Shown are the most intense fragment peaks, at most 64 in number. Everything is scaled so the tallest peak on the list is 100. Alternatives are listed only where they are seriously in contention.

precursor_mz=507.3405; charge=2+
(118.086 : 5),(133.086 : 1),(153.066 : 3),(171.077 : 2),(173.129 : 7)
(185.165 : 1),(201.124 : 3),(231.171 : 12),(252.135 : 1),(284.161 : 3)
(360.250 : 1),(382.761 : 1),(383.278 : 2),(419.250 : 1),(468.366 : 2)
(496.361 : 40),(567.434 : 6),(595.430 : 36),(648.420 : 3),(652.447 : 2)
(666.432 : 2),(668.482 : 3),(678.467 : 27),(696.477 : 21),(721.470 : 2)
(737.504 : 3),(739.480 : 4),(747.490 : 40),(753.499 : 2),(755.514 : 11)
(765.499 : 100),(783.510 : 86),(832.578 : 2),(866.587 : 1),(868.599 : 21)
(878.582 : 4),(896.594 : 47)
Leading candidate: RLLLVTSLV
Certainty: 0.99
Alternatives: -
Formula: C47H88N12O12
Calculated mass: 1012.6645 Da
Precursor mass error: +2.0 ppm
Share of listed intensity explained: 85%
Backbone bonds with an ion: 6 of 8
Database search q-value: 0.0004
From protein: Proline-rich acidic protein 1 (PRAP1, Q96NZ9)
Position in protein: 3-11
Observed mass: 1012.666 Da
Residues whose order the peaks leave open: R1-L3
Ions assigned:
765.499	b7-H2O
783.510	b7
896.594	b8
496.361	b4
595.430	b5
678.467	b6-H2O
868.599	a8
696.477	b6
231.171	y2
755.514	a7
173.129	int(VT-CO)
567.434	a5
118.086	y1
878.582	b8-H2O
668.482	a6
201.124	int(VT)
383.278	b3
468.366	a4
419.250	y4

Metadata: This one is from Homo sapiens. Sample conditions: material: primary tumor tissue (colon); clinical group: colorectal adenocarcinoma; extract: HLA class I peptides (W6/32 immunoprecipitation). The peptides under study were measured in the absence of a protease digestion step. Mass spectrometer used: Orbitrap Ascend.